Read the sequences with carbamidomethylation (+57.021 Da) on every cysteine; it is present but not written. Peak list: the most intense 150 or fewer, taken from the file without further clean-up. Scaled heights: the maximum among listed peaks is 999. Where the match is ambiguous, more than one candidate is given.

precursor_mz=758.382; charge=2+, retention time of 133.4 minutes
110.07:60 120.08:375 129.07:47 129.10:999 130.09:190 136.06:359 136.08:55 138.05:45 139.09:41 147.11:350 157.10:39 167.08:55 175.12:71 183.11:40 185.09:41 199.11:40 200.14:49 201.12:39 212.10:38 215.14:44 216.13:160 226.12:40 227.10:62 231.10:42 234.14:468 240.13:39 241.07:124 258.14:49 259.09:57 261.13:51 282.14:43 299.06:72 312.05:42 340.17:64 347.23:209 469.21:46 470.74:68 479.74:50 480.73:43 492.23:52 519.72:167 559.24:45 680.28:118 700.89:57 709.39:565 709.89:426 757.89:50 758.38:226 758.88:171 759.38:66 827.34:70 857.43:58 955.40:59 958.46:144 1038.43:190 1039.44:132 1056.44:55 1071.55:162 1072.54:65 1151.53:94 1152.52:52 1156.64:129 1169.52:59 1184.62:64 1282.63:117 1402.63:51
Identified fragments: y1-H2O = 129.10, p-H3PO4++ = 709.39, y2 = 234.14, p-H3PO4++ 13C = 709.89, imm. F = 120.08, y1 = 147.11, y3 = 347.23, b8-H2O = 1038.43, y1-NH3 = 130.09, b8-H2O++ = 519.72, b9-H3PO4 = 1071.55, y2-H2O = 216.13, b8-H3PO4 = 958.46, b8-H2O 13C = 1039.44, b5 = 680.28, b10 = 1282.63, b9-H2O = 1151.53, b6 = 827.34, b10-H3PO4 = 1184.62, b3-H3PO4 = 340.17, b9 = 1169.52, b7 = 955.40, b7-H3PO4 = 857.43, b8 = 1056.44, b9-NH3 = 1152.52, b8-H3PO4++ = 479.74, b4-H3PO4 = 469.21, internal TL = 215.14, internal IS-H2O = 183.11, internal IS = 201.12
Candidate peptides: {"RNS(+79.97)ELFQTLISK": "high, 99%"}
Modifications: phosphorylation on S3
Chemical formula: C63H107N18O23P
Monoisotopic mass: 1514.7494 Da
Explained intensity: 68%
Bonds covered: 7 of 11
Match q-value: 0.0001

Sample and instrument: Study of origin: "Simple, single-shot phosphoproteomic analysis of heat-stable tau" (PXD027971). Species in the dataset: Macaca mulatta and Rattus norvegicus. The sample: material: dorsolateral prefrontal cortex; time: 28.6 years of age; age group: aged; extract: heat-stable fraction, TiO2 phosphopeptide enrichment. Enzyme used for proteolysis: trypsin. Data were collected on Q Exactive.